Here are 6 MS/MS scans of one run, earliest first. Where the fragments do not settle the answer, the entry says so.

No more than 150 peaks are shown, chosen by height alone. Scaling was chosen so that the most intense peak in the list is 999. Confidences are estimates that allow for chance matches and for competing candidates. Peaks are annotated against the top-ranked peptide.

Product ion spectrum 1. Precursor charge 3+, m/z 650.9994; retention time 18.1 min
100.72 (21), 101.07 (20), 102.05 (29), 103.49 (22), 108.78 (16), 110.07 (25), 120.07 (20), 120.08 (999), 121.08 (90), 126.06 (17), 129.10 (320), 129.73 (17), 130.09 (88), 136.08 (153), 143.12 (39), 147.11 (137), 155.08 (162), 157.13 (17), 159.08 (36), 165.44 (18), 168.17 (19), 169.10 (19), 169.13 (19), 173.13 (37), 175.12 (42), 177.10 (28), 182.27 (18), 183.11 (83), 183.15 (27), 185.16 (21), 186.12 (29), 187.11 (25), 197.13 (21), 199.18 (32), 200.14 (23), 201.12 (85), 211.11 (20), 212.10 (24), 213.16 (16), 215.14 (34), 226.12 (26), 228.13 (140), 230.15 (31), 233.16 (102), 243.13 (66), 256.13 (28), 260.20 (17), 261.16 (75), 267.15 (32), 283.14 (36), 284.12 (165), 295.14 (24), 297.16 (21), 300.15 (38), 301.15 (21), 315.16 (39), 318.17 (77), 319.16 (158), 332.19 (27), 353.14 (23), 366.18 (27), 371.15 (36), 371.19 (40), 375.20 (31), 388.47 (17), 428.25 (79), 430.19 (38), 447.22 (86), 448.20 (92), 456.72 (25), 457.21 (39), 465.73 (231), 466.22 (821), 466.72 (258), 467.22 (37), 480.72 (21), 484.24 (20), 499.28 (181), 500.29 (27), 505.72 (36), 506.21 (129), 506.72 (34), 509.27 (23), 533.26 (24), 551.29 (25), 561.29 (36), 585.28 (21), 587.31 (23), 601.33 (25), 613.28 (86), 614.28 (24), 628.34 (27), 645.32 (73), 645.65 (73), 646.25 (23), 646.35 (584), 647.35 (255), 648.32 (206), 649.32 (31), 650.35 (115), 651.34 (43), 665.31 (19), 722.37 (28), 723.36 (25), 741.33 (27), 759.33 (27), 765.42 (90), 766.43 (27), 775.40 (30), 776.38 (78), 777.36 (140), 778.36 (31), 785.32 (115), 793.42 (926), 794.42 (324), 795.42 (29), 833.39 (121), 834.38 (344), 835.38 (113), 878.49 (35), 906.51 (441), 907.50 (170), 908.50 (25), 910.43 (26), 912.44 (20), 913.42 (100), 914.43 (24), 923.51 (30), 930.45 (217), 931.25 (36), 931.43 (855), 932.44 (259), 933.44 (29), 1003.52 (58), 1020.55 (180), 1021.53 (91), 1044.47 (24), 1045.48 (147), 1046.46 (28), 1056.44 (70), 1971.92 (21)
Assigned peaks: 147.11 y1+; 319.16 y3+; 448.20 y4+; 561.29 y5+; 648.32 y6+; 777.36 y7+; 834.38 y8+; 931.43 y9+; 466.22 y9++; 1045.48 y10+; 186.12 b2+; 315.16 b3+; 428.25 b4+; 499.28 b5+; 646.35 b6+; 793.42 b7+; 906.51 b8+; 1020.55 b9+; 129.10 y1-H2O+; 130.09 y1-NH3+; 301.15 y3-H2O+; 430.19 y4-H2O+; 913.42 y9-H2O+; 457.21 y9-H2O++; 169.10 b2-NH3+; 297.16 b3-H2O+; 628.34 b6-H2O+; 775.40 b7-H2O+; 1003.52 b9-NH3+; 645.32 parent-NH3+++; 155.08 PG internal; 173.13 SL-CO internal; 183.11 SL-H2O internal; 200.14 LN-CO internal; 201.12 SL internal; 212.10 NP internal; 215.14 EL-CO internal; 228.13 LN internal; 233.16 FL-CO internal; 243.13 EL internal; 261.16 FL internal; 267.15 FF-CO internal; 284.12 PGE internal; 295.14 FF internal; 300.15 GEL internal; 332.19 LAF internal; 366.18 AFF internal; 371.15 PGES internal; 371.19 GELA internal; 375.20 FLN internal; 484.24 PGESL internal; 613.28 PGESLE internal; 102.05 imm. E; 120.08 imm. F; 121.08 imm. F M+1; 466.72 y9++ M+1; 467.22 y9++ M+2; 500.29 b5+ M+1; 645.65 parent-NH3+++ M+1; 649.32 y6+ M+1; 778.36 y7+ M+1; 794.42 b7+ M+1; 795.42 b7+ M+2; 835.38 y8+ M+1; 907.50 b8+ M+1; 908.50 b8+ M+2; 914.43 y9-H2O+ M+1; 932.44 y9+ M+1; 933.44 y9+ M+2
Peptide candidates: {"KGELAFFLNPGESLEGN[Deamidated]K": "85%"}
PTMs: deamidation on N17
Formula: C88H135N21O29
Monoisotopic mass: 1949.9735 Da
Measured neutral mass: 1949.976 Da

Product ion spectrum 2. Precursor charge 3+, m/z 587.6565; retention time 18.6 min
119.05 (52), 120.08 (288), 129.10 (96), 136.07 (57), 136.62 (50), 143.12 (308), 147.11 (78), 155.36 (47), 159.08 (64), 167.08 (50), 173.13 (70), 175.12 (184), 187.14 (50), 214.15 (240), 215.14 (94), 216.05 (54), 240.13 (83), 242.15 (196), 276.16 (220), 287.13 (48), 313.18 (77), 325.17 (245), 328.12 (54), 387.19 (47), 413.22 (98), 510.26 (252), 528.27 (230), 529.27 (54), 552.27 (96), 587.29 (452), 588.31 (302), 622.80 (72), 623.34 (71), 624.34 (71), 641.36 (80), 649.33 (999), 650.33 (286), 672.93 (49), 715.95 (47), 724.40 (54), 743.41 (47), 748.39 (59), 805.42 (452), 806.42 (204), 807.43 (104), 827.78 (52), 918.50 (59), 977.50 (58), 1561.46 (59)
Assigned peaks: 175.12 y1+; 276.16 y2+; 552.27 y4+; 649.33 y5+; 325.17 y5++; 748.39 y6+; 805.42 y7+; 918.50 y8+; 242.15 b2+; 313.18 b3+; 528.27 b5+; 641.36 b6+; 510.26 b5-H2O+; 623.34 b6-H2O+; 624.34 b6-NH3+; 724.40 b7-H2O+; 143.12 a1+; 214.15 a2+; 187.14 TL-CO internal; 215.14 TL internal; 287.13 ANT internal; 120.08 imm. F; 650.33 y5+ M+1; 806.42 y7+ M+1
Peptide candidates: {"[Carbamidomethyl]-LAANTLTTLGVPFETR": "70%"}
Measured neutral mass: 1759.948 Da

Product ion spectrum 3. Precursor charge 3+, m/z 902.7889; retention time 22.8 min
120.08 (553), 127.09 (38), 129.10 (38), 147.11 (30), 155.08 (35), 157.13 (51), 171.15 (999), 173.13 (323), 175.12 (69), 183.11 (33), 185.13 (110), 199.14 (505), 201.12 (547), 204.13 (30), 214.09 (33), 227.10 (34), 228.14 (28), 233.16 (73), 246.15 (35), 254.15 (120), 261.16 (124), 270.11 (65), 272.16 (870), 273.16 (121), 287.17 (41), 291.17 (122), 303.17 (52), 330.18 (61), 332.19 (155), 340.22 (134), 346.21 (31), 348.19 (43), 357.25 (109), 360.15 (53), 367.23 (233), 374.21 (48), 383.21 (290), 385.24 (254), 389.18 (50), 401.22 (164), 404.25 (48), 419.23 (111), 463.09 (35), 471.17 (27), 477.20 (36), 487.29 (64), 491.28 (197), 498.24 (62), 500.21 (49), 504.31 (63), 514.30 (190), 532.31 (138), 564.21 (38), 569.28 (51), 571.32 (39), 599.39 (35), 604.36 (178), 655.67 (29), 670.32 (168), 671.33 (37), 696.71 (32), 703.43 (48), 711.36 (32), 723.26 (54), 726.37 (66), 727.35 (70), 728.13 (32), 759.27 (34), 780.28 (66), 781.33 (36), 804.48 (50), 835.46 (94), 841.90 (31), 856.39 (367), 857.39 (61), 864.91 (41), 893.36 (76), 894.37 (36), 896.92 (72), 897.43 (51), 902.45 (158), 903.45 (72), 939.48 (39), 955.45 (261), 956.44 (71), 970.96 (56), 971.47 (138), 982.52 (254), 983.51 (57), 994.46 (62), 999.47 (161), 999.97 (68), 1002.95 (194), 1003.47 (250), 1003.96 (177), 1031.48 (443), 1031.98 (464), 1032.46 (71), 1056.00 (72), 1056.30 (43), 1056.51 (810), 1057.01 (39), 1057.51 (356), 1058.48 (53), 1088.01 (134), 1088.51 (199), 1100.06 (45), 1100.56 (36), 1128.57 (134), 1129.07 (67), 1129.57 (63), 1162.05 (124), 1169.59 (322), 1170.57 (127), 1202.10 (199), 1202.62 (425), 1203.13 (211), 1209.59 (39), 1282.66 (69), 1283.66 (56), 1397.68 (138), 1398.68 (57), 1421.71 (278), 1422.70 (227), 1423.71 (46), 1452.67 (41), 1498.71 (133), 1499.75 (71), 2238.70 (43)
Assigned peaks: 175.12 y1+; 246.15 y2+; 383.21 y3+; 498.24 y4+; 569.28 y5+; 670.32 y6+; 856.39 y7+; 955.45 y8+; 1056.51 y9+; 1169.59 y10+; 1282.66 y11+; 1397.68 y12+; 896.92 y15++; 1002.95 y17++; 1031.48 y18++; 1088.01 y19++; 201.12 b2+; 272.16 b3+; 385.24 b4+; 532.31 b5+; 970.96 y17-CH4SO++; 994.46 y17-NH3++; 999.47 y18-CH4SO++; 1209.59 y21-NH3++; 183.11 b2-H2O+; 254.15 b3-H2O+; 367.23 b4-H2O+; 514.30 b5-H2O+; 173.13 a2+; 357.25 a4+; 504.31 a5+; 127.09 GP-CO internal; 155.08 GP internal; 157.13 LA-CO internal; 185.13 LA internal; 233.16 LF-CO internal; 261.16 LF internal; 270.11 GPD internal; 332.19 ALF internal; 360.15 PDF internal; 477.20 M[Oxidation]TDL internal; 723.26 PDFM[Oxidation]TD internal; 120.08 imm. F; 273.16 b3+ M+1; 671.33 y6+ M+1; 897.43 y15++ M+1; 999.97 y18-CH4SO++ M+1; 1031.98 y18++ M+1; 1057.51 y9+ M+1; 1088.51 y19++ M+1; 1283.66 y11+ M+1; 1398.68 y12+ M+1
Peptide candidates: {"SLALFLGPDFM[Oxidation]TDLITVE[Carbamidomethyl]TADHAR": "75%"}
Measured neutral mass: 2705.345 Da

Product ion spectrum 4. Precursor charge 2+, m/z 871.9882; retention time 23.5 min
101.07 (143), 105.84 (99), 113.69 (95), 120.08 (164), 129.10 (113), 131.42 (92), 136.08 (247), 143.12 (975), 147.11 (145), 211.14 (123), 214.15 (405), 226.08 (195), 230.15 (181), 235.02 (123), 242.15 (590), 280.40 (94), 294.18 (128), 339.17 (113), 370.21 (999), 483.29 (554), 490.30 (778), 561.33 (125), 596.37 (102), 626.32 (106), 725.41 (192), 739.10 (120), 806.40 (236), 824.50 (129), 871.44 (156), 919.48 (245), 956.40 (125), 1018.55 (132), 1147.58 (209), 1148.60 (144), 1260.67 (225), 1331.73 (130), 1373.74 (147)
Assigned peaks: 147.11 y1+; 294.18 y2+; 490.30 y4+; 806.40 y7+; 919.48 y8+; 1018.55 y9+; 1147.58 y10+; 1260.67 y11+; 1373.74 y12+; 242.15 b2+; 370.21 b3+; 483.29 b4+; 596.37 b5+; 725.41 b6+; 824.50 b7+; 129.10 y1-H2O+; 143.12 a1+; 214.15 a2+; 101.07 imm. Q; 120.08 imm. F
Peptide candidates: {"[Carbamidomethyl]-LAQLLEVISNDPVFK": "75%"}
Measured neutral mass: 1741.962 Da

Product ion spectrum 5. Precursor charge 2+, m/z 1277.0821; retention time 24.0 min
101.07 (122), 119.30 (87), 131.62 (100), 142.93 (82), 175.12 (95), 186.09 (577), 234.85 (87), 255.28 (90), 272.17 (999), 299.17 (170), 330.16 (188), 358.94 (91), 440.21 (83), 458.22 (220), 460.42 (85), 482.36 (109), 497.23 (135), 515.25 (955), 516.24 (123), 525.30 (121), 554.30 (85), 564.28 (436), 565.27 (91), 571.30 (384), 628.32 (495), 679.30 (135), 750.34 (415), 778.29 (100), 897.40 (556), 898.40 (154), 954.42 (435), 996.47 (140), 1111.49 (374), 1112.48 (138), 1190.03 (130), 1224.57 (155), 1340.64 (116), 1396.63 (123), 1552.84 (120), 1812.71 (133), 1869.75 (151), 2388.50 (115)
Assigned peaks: 175.12 y1+; 272.17 y2+; 564.28 y4+; 679.30 y5+; 750.34 y6+; 897.40 y7+; 996.47 y8+; 1111.49 y9+; 1224.57 y10+; 1812.71 y15+; 186.09 b2+; 299.17 b3+; 515.25 b5+; 628.32 b6+; 954.42 y16-H2O++; 497.23 b5-H2O+; 101.07 a1+; 330.16 ITD internal; 565.27 y4+ M+1; 898.40 y7+ M+1
Peptide candidates: {"[Carbamidomethyl]-AGITDLINDDEDLDVFADYEPR": "65%", "AGITDLINDDED[Carbamidomethyl]LDVFADYEPR": "10%"}
Measured neutral mass: 2552.150 Da

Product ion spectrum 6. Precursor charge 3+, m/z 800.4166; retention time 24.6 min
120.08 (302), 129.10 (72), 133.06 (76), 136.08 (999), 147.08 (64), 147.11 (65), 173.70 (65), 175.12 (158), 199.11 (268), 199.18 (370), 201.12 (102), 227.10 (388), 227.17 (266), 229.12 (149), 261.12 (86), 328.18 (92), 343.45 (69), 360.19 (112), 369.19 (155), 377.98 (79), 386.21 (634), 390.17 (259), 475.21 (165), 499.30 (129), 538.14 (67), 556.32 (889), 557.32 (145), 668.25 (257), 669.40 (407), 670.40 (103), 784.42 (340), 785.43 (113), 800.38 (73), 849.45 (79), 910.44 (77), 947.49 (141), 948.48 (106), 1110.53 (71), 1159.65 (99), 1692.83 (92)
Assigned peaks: 175.12 y1+; 386.21 y3+; 499.30 y4+; 556.32 y5+; 669.40 y6+; 784.42 y7+; 947.49 y8+; 227.17 b2+; 1159.65 b10+; 369.19 y3-NH3+; 199.18 a2+; 199.11 TP internal; 201.12 DI-CO internal; 227.10 PE internal; 229.12 DI internal; 261.12 PY internal; 328.18 VDI internal; 360.19 PYV internal; 390.17 PEY internal; 475.21 PYVD internal; 668.25 PEYYD internal; 120.08 imm. F; 136.08 imm. Y; 670.40 y6+ M+1; 785.43 y7+ M+1
Peptide candidates: {"LIFPYVDITPEYYDLGLPNR at M+1": "90%"}
PTMs: none
Formula: C115H168N24O32
Monoisotopic mass: 2397.2256 Da
Measured neutral mass: 2398.228 Da (M+1 peak)

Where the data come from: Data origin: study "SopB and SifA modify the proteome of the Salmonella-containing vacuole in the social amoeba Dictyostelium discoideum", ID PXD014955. Species in the dataset: Dictyostelium discoideum and Salmonella enterica subsp. enterica serovar Typhimurium str. 14028S. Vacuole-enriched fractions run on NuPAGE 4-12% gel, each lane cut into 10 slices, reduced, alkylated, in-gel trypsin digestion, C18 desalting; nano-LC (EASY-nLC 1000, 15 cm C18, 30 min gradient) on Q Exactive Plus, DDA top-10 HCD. Recorded for this sample: fraction: gel slice 3. Digestion enzyme: trypsin. How were the ions fragmented? By HCD.